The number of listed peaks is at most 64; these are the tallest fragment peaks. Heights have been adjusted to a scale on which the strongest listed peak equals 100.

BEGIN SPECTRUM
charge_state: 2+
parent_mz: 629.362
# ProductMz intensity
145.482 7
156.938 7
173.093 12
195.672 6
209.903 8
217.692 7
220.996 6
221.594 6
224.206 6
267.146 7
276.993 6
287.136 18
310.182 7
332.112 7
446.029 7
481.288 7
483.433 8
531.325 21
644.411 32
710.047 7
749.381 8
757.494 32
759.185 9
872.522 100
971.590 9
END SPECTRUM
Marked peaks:
y8: 872.52
y7: 757.49
y6: 644.41
y5: 531.33
b3: 287.14
b2: 173.09
y9: 971.59
Candidate: TANVDLIVVGTR (prob. 0.99)
Mods: none
Formula: C54H96N16O18
Theoretical neutral mass: 1256.7089 Da
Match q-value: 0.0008
Measured neutral mass: 1256.709 Da

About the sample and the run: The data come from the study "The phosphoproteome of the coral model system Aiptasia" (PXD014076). The sample analysed here came from Exaiptasia diaphana. Experimental condition: material: whole anemones; extract: TiO2 phosphopeptide enrichment after high pH fractionation. Protease for the digest: trypsin. Fragment m/z values are singly charged equivalents where a charge could be assigned, and as recorded otherwise.